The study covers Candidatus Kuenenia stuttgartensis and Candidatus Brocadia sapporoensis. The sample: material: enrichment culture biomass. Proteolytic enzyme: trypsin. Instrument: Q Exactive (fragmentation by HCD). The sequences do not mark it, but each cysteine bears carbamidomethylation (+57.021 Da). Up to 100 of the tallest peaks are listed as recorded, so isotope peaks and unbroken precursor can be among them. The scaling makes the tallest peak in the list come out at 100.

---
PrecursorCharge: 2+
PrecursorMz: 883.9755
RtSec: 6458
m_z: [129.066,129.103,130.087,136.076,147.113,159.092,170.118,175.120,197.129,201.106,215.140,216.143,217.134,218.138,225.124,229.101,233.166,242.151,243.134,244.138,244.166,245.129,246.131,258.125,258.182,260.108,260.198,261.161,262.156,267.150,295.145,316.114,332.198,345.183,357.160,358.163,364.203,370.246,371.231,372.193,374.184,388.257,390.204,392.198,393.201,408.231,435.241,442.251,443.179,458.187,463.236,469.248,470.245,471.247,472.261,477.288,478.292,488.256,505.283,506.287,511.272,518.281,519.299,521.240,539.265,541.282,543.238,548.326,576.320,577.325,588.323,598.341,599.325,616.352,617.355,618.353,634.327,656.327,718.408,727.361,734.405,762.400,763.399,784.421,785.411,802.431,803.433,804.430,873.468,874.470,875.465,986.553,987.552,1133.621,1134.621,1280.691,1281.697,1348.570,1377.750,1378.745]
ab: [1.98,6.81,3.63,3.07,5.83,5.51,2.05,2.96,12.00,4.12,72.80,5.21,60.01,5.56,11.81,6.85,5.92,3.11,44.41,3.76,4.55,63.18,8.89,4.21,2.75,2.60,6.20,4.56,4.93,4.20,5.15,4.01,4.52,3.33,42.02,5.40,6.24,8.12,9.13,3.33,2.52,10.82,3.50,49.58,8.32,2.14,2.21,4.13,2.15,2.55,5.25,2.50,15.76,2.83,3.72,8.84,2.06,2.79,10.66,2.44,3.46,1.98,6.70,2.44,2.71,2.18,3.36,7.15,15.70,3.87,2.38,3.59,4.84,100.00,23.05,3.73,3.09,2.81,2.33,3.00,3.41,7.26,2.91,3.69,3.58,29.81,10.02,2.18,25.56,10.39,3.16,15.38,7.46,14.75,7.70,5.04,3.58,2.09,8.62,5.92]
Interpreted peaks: 147.11 y1, 260.20 y2, 388.26 y3, 519.30 y4, 616.35 y5, 802.43 y6, 873.47 y7, 986.55 y8, 1133.62 y9, 1280.69 y10, 1377.75 y11, 243.13 b2, 390.20 b3, 634.33 b5, 129.10 y1-H2O, 130.09 y1-NH3, 370.25 y3-H2O, 371.23 y3-NH3, 599.33 y5-NH3, 785.41 y6-NH3, 225.12 b2-H2O, 372.19 b3-H2O, 469.25 b4-H2O, 215.14 a2, 201.11 int. PM-CO, 217.13 int. FP-CO, 229.10 int. PM, 233.17 int. LF-CO, 242.15 int. QL, 245.13 int. FP, 258.13 int. AW, 260.11 int. MQ, 261.16 int. LF, 267.15 int. FF-CO, 295.15 int. FF, 332.20 int. FIA, 357.16 int. PMQ, 392.20 int. FPF, 408.23 int. FFI, 470.25 int. PMQL, 505.28 int. LFPF, 518.28 int. FIAW, 539.27 int. FPFF, 543.24 int. WPMQ, 576.32 int. PFFIA, 762.40 int. PFFIAW, 159.09 imm. W, 216.14 a2 M+1, 218.14 int. FP-CO M+1, 244.14 b2 M+1, 246.13 int. FP M+1, 358.16 int. PMQ M+1, 393.20 int. FPF M+1, 471.25 int. PMQL M+1, 506.29 int. LFPF M+1, 577.33 int. PFFIA M+1, 617.36 y5 M+1, 618.35 y5 M+2, 763.40 int. PFFIAW M+1, 803.43 y6 M+1, 804.43 y6 M+2, 874.47 y7 M+1, 987.55 y8 M+1, 1134.62 y9 M+1, 1281.70 y10 M+1, 1378.75 y11 M+1
Peptide matches:
1. ELFPFFIAWPMQLK (99%)
Molecular formula: C90H127N17O18S; Monoisotopic mass: 1765.9266 Da; Error: +5.6 ppm; Intensity explained: 87%; Bonds covered: 12 of 13; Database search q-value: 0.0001; Residues the ladder does not order: E1-L2